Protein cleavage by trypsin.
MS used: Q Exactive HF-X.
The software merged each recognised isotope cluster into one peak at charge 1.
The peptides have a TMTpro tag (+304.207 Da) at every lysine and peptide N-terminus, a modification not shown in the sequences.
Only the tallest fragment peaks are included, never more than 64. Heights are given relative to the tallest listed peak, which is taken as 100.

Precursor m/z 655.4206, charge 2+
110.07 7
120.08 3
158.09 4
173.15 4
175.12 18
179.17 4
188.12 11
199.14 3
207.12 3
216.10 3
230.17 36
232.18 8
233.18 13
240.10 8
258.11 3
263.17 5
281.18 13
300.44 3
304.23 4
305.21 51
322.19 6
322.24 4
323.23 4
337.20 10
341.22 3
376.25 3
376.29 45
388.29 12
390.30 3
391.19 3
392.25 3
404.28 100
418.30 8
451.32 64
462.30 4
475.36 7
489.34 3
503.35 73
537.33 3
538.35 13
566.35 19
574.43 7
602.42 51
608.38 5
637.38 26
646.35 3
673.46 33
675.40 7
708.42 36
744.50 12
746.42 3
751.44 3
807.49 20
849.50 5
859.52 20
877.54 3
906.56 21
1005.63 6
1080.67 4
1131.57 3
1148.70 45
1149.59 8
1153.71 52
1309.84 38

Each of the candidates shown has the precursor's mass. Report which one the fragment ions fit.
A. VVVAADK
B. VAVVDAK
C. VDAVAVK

A - VVVAADK. Matched fragment ions of the b and y series: 12 for A, 6 for B and 4 for C.

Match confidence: high, 99%
Fragment annotation: y1 = 451.32, y2 = 566.35, y3 = 637.38, y4 = 708.42, y5 = 807.49, y6 = 906.56, b1 = 404.28, b2 = 503.35, b3 = 602.42, b4 = 673.46, b5 = 744.50, b6 = 859.52, a1 = 376.29, a2 = 475.36, a3 = 574.43, precursor = 1309.84, int. VV = 199.14, int. AAD = 258.11, int. VVAA = 341.22, cleaved tag = 305.21